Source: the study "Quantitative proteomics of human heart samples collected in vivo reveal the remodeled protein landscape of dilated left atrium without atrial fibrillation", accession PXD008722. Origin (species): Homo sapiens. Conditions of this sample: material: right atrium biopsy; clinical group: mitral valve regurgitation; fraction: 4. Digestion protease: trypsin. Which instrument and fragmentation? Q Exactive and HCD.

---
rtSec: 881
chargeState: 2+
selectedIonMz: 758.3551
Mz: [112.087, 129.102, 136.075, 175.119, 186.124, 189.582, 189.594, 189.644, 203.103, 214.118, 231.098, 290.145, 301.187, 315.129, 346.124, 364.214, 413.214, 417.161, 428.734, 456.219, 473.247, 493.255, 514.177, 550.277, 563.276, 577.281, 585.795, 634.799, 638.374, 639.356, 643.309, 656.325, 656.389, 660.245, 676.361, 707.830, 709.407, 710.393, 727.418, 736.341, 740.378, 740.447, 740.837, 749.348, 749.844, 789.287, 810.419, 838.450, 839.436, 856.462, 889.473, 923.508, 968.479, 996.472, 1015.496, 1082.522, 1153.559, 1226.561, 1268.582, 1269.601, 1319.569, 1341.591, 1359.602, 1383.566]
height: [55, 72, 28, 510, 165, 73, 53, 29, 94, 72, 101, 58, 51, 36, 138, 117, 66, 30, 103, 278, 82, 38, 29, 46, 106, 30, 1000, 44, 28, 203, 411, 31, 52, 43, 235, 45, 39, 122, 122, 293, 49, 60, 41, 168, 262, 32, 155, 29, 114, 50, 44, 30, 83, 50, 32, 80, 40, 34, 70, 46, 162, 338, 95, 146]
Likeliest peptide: TEDANEEAPLRDR
Estimated probability: 0.99
Chemical formula: C60H98N20O26 | Monoisotopic mass: 1514.6961 Da | Precursor mass error: -0.3 ppm | Cleavages seen: 10 of 12 | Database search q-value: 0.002 | Protein match: Sarcalumenin (SRL, Q86TD4) | Observed mass: 1514.696 Da | Residues the ladder does not order: P9-R11
Matched peaks:
- y10(2+), 585.795
- y1, 175.119
- y11(2+), 643.309
- b12, 1341.591
- precursor-NH3(2+), 749.844
- y5-NH3, 639.356
- precursor-H2O(2+), 749.348
- b3, 346.124
- y6, 727.418
- y6-NH3, 710.393
- y6(2+), 364.214
- y7-NH3, 839.436
- y7(2+), 428.734
- b2, 231.098
- a2, 203.103
- y8-NH3, 968.479
- y9-NH3, 1082.522
- y11-NH3, 1268.582
- y2, 290.145
- immonium R-NH3, 112.087
- y5, 656.389
- y7, 856.462
- y9(2+), 550.277
- y12(2+), 707.830
- y11-NH3(2+), 634.799
- b6, 660.245
- y10-NH3, 1153.559
- y6-H2O, 709.407
- y8(2+), 493.255
- internal ANE, 315.129
- b11, 1226.561
- b7, 789.287
- b4, 417.161
- y10-NH3(2+), 577.281
- b5-NH3, 514.177
- y7-H2O, 838.450
- y5-H2O, 638.374